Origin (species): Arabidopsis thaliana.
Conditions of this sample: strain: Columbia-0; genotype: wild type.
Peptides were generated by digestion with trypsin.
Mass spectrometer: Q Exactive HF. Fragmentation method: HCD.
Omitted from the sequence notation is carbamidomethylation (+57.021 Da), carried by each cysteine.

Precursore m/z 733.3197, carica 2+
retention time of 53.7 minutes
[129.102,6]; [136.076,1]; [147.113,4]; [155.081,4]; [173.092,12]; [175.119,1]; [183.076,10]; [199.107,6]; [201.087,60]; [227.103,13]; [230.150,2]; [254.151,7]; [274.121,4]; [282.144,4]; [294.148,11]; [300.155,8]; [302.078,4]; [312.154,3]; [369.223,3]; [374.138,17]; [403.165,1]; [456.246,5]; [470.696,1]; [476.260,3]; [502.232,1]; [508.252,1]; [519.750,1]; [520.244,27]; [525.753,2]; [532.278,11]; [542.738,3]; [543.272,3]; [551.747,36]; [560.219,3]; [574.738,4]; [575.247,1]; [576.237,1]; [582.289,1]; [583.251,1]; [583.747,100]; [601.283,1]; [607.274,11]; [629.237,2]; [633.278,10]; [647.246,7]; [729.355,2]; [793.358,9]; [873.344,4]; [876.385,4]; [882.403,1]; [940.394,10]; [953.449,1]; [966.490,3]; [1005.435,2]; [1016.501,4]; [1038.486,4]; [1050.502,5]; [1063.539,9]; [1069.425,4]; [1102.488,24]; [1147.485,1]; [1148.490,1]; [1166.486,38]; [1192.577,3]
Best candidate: EAVPEM[+15.9949]WSPEM[+15.9949]K
How sure: 99%
Calculated mass: 1464.6265 Da
Backbone bonds with an ion: 9 of 11
Protein: Anaerobic nitrite reductase AHB1 (AHB1, O24520)
Location: 127-138
Organism: Arabidopsis thaliana
Measured neutral mass: 1464.625 Da
Residues whose order the peaks leave open: E1-A2, P9-E10
Labelled peaks: 147.113 is y1+; 294.148 is y2+; 520.244 is y4+; 607.274 is y5+; 793.358 is y6+; 940.394 is y7+; 470.696 is y7++; 1069.425 is y8+; 1166.486 is y9+; 583.747 is y9++; 633.278 is y10++; 201.087 is b2+; 300.155 is b3+; 129.102 is y1-H2O+; 230.150 is y2-CH4SO+; 456.246 is y4-CH4SO+; 502.232 is y4-H2O+; 729.355 is y6-CH4SO+; 1005.435 is y8-CH4SO+; 1102.488 is y9-CH4SO+; 551.747 is y9-CH4SO++; 574.738 is y9-H2O++; 601.283 is y10-CH4SO++; 183.076 is b2-H2O+; 282.144 is b3-H2O+; 882.403 is b8-CH4SO+; 173.092 is a2+; 199.107 is internal PE-CO; 227.103 is internal PE; 274.121 is internal WS; 374.138 is internal PEM[+15.9949]; 560.219 is internal PEM[+15.9949]W; 647.246 is internal PEM[+15.9949]WS